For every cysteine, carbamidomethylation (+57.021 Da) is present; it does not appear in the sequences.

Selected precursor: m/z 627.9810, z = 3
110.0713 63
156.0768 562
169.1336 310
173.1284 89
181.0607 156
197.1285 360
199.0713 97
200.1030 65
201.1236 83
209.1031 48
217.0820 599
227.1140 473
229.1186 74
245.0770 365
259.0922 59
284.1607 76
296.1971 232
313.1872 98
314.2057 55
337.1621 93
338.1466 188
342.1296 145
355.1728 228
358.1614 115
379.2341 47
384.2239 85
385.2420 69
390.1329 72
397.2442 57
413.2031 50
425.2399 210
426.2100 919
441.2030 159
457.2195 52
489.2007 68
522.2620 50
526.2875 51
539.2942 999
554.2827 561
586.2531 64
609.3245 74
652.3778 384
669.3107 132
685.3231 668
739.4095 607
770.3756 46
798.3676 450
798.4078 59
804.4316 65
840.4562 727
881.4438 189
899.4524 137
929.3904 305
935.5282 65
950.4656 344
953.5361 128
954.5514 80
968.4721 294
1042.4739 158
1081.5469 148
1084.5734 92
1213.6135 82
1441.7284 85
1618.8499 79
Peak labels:
| m/z | ion |
|---|---|
| 110.07 | immonium H |
| 156.08 | y1 |
| 169.13 | internal-PV-CO |
| 173.13 | internal-SL-CO |
| 197.13 | internal-PV |
| 200.10 | internal-AQ |
| 201.12 | internal-SL |
| 209.10 | y2-H2O |
| 217.08 | a2 |
| 227.11 | y2 |
| 229.12 | internal-VE |
| 245.08 | b2 |
| 259.09 | internal-EE |
| 296.20 | internal-PVV |
| 313.19 | internal-LAQ |
| 314.21 | internal-SLL |
| 337.16 | y3-H2O |
| 338.15 | y3-NH3 |
| 342.13 | b3 |
| 355.17 | y3 |
| 358.16 | internal-VEE |
| 384.22 | internal-LAQA |
| 385.24 | internal-SLLA |
| 390.13 | internal-EEM |
| 413.20 | a4 |
| 425.24 | internal-EPVV |
| 426.21 | y4 |
| 441.20 | b4 |
| 489.20 | internal-VEEM |
| 539.29 | y5 |
| 554.28 | internal-PVVEE |
| 652.38 | y6 |
| 669.31 | b6 |
| 685.32 | internal-PVVEEM |
| 739.41 | y7 |
| 840.46 | y8 |
| 929.39 | b8 |
| 935.53 | y9-H2O |
| 953.54 | y9 |
| 1042.47 | b9 |
| 1084.57 | y10 |
| 1213.61 | y11 |
| 1441.73 | y13 |
Peptide: DEPVVEEMLTSLLAQAH
Estimated confidence: very high
Competing matches: none close
Modified residues: none; Precursor error: +1.2 ppm; Share of listed intensity explained: 81%; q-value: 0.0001; Neutral mass: 1880.921 Da; Order taken from the database: D1-E2, V5-E6

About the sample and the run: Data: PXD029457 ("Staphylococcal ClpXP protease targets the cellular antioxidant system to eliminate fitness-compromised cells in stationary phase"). Species of origin: Staphylococcus aureus. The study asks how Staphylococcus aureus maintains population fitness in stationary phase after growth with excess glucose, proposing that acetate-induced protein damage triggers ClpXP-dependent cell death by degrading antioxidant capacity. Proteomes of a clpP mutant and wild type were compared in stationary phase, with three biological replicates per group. The digestion used trypsin. The measurements were made on Orbitrap Fusion Lumos.